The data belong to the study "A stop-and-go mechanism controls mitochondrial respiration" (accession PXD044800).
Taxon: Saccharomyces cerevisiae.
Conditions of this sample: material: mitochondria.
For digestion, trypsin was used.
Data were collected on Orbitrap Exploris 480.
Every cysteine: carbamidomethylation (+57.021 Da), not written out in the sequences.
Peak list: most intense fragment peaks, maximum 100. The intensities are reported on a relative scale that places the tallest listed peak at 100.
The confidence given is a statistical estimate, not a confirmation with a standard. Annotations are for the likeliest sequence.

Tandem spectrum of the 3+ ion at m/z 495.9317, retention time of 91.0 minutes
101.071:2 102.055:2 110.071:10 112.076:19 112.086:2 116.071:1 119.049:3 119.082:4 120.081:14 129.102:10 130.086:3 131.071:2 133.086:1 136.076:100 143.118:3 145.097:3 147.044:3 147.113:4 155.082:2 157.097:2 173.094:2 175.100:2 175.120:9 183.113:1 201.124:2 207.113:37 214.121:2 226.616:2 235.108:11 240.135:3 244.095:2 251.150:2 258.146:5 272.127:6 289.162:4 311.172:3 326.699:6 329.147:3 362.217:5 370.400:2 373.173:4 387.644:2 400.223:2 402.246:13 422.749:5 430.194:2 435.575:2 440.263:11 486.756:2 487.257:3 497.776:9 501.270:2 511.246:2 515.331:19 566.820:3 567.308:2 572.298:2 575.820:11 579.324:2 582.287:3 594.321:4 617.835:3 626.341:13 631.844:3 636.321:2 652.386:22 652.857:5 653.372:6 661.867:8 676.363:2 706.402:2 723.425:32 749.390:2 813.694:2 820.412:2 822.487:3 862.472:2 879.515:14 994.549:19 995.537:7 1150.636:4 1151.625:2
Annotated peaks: 110.071 -> H immonium, 112.086 -> R-NH3 immonium, 129.102 -> internal-GV-CO, 136.076 -> Y immonium, 145.097 -> internal-AT-CO, 155.082 -> internal-AT-H2O, 157.097 -> internal-GV, 173.094 -> internal-AT, 175.120 -> y1, 207.113 -> a2, 235.108 -> b2, 240.135 -> internal-TK[Formyl]-H2O, 251.150 -> internal-HL, 258.146 -> internal-TK[Formyl], 272.127 -> internal-K[Formyl]D, 289.162 -> y2, 326.699 -> y5^2+, 329.147 -> internal-K[Formyl]DG, 362.217 -> y6^2+, 373.173 -> internal-TK[Formyl]D, 402.246 -> y3, 430.194 -> internal-TK[Formyl]DG, 440.263 -> y8^2+, 497.776 -> y9^2+, 515.331 -> y4, 566.820 -> y10-H2O^2+, 567.308 -> y10-NH3^2+, 575.820 -> y10^2+, 617.835 -> y11-NH3^2+, 626.341 -> y11^2+, 652.386 -> y5, 652.857 -> y12-H2O^2+, 661.867 -> y12^2+, 706.402 -> y6-NH3, 723.425 -> y6, 822.487 -> y7, 879.515 -> y8, 994.549 -> y9, 1150.636 -> y10
Best candidate: YATK[Formyl]DGVAHLLNR [90%]
Modifications: formylation on K4
Elemental formula: C65H104N20O20
Calculated monoisotopic mass: 1484.7736 Da
Precursor mass error: -0.2 ppm
Bond coverage: 12 of 12
Precursor neutral mass: 1484.773 Da
Stretches of unproven order: none